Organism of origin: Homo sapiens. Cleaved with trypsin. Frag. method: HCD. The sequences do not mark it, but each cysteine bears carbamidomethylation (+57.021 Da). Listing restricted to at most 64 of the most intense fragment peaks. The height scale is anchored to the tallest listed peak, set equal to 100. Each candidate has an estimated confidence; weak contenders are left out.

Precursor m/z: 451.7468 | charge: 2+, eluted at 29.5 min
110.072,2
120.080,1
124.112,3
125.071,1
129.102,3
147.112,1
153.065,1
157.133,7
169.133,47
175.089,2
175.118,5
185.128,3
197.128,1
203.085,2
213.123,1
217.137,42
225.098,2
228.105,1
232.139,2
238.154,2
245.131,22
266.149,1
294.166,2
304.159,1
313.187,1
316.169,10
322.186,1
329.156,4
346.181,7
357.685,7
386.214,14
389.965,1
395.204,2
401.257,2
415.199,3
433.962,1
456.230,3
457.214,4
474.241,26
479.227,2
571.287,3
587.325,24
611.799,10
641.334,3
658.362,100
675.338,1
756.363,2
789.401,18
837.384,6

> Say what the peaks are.
157.133 int. AI-CO; 175.089 int. MA-CO; 175.118 y1; 185.128 int. AI; 203.085 int. MA; 217.137 a2; 232.139 y2; 245.131 b2; 294.166 y5 2+; 313.187 int. AIQ; 316.169 b3; 329.156 y3-NH3; 346.181 y3; 395.204 y7 2+; 456.230 y4-H2O; 457.214 y4-NH3; 474.241 y4; 587.325 y5; 641.334 y6-NH3; 658.362 y6; 789.401 y7

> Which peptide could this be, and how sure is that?
LMAIQNGR (99%)

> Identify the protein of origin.
DEP domain-containing protein 7 (DEPDC7, Q96QD5), residues 434 to 441.